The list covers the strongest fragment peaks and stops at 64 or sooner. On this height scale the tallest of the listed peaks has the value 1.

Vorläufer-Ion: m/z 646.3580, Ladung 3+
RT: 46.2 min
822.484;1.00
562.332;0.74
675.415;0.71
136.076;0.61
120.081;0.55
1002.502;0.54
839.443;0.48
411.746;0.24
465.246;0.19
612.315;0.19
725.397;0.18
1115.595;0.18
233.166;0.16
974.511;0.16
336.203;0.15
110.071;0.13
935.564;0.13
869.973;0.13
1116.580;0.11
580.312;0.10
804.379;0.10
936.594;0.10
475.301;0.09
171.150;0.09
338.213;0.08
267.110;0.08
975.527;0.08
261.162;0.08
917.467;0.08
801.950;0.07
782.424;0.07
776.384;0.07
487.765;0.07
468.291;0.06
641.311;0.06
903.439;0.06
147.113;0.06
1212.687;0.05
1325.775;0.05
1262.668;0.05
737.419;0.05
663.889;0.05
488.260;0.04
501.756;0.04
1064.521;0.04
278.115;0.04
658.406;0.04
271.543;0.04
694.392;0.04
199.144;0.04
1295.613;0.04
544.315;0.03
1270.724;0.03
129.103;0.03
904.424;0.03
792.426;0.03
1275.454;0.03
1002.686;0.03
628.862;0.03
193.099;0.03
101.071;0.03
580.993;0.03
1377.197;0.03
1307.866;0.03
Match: VVHEFIGGYIFLSTRAK
Confidence: 99%
Modifications: none | Elemental formula: C92H141N23O23 | Theoretical neutral mass: 1936.0571 Da | Error: -2.5 ppm | Intensity explained: 84% | Residues whose order the peaks leave open: T14-A16
Peak labels:
822.484;1.00 y7
562.332;0.74 y5
675.415;0.71 y6
136.076;0.61 imm Y
120.081;0.55 imm F
1002.502;0.54 b9
839.443;0.48 b8
411.746;0.24 y7^2
465.246;0.19 b4
612.315;0.19 b5
725.397;0.18 b6
1115.595;0.18 b10
233.166;0.16 internal FI-CO
974.511;0.16 a9
336.203;0.15 b3
110.071;0.13 imm H
935.564;0.13 y8
869.973;0.13 y15^2
1116.580;0.11 n/a
580.312;0.10 y15^3
804.379;0.10 n/a
936.594;0.10 n/a
475.301;0.09 y4
171.150;0.09 a2
338.213;0.08 y6^2
267.110;0.08 internal HE
975.527;0.08 n/a
261.162;0.08 internal FI
917.467;0.08 n/a
801.950;0.07 n/a
782.424;0.07 b7
776.384;0.07 n/a
487.765;0.07 n/a
468.291;0.06 y8^2
641.311;0.06 n/a
903.439;0.06 n/a
147.113;0.06 y1
1212.687;0.05 y11
1325.775;0.05 y12
1262.668;0.05 b11
737.419;0.05 n/a
663.889;0.05 n/a
488.260;0.04 n/a
501.756;0.04 b9^2
1064.521;0.04 n/a
278.115;0.04 internal GGY
658.406;0.04 n/a
271.543;0.04 n/a
694.392;0.04 n/a
199.144;0.04 b2
1295.613;0.04 n/a
544.315;0.03 y5-H2O
1270.724;0.03 n/a
129.103;0.03 y1-H2O
904.424;0.03 n/a
792.426;0.03 y14-H2O^2
1275.454;0.03 n/a
1002.686;0.03 n/a
628.862;0.03 n/a
193.099;0.03 n/a
101.071;0.03 n/a
580.993;0.03 n/a
1377.197;0.03 n/a
1307.866;0.03 n/a

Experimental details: The sample was sourced from Homo sapiens. Protein digestion was performed with trypsin. The experiment used HCD for fragmentation.